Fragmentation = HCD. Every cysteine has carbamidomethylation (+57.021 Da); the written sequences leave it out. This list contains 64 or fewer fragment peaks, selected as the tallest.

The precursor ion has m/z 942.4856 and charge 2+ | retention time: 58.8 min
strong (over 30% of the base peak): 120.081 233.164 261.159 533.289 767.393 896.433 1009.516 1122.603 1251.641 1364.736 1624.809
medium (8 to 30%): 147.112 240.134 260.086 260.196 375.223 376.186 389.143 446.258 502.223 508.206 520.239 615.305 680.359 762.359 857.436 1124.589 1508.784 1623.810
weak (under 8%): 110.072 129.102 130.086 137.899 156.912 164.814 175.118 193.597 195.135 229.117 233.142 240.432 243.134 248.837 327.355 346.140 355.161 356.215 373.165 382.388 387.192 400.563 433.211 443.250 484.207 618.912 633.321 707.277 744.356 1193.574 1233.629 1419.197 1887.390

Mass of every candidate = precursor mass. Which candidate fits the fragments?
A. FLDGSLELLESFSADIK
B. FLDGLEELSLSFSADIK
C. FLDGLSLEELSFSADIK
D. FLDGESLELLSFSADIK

It's A: FLDGSLELLESFSADIK.

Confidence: 99%
Identified fragments: 147.112: y1, 260.196: y2, 375.223: y3, 446.258: y4, 533.289: y5, 680.359: y6, 767.393: y7, 896.433: y8, 1009.516: y9, 1122.603: y10, 1251.641: y11, 1364.736: y12, 1508.784: y14, 1623.810: y15, 261.159: b2, 376.186: b3, 433.211: b4, 520.239: b5, 633.321: b6, 762.359: b7, 129.102: y1-H2O, 130.086: y1-NH3, 1233.629: y11-H2O, 502.223: b5-H2O, 615.305: b6-H2O, 744.356: b7-H2O, 857.436: b8-H2O, 233.164: a2, 229.117: LD internal, 243.134: LE internal, 260.086: DGS internal, 356.215: LEL internal, 443.250: SLEL internal, 120.081: imm. F, 1624.809: y15 iso1